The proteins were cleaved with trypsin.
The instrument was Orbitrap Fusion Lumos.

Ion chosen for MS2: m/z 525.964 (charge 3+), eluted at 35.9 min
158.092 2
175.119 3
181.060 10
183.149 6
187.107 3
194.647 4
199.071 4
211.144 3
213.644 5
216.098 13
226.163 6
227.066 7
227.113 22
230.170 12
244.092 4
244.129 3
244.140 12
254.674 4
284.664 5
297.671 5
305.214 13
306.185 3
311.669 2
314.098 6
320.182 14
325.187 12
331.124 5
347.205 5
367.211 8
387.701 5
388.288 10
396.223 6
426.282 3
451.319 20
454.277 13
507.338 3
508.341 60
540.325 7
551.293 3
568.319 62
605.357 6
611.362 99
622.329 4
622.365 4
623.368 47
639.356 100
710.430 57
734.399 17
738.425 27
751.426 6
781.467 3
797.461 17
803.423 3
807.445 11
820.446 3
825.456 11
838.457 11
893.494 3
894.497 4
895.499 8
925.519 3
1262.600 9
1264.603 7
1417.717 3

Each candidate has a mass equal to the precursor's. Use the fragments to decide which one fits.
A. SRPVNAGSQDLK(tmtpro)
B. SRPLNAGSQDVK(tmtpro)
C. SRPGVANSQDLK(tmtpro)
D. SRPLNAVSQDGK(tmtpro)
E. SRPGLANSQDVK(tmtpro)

SRPLNAVSQDGK(tmtpro), listed as D. Matched b and y fragment ions: 3 for A, 8 for B, 5 for C, 15 for D and 3 for E.

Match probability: 0.99
Annotated peaks: {"y1+": 451.319, "y1++": 226.163, "y2+": 508.341, "y2++": 254.674, "y3+": 623.368, "y4+": 751.426, "y5+": 838.457, "b2+": 244.140, "b4+": 454.277, "b5+": 568.319, "b5++": 284.664, "b6+": 639.356, "b6++": 320.182, "b7+": 738.425, "b8+": 825.456, "y3-H2O+": 605.357, "y4-NH3+": 734.399, "y4-H2O++": 367.211, "y5-H2O+": 820.446, "b2-NH3+": 227.113, "b5-NH3+": 551.293, "b6-NH3+": 622.329, "b6-NH3++": 311.669, "b8-H2O+": 807.445, "a4+": 426.282, "a5+": 540.325, "a6+": 611.362, "a7+": 710.430, "a8+": 797.461, "internal PL-CO": 183.149, "internal VS": 187.107, "internal PL": 211.144, "internal SQ": 216.098, "internal QD": 244.092, "internal PLN": 325.187, "internal SQD": 331.124, "internal PLNA": 396.223, "intact tag": 305.214}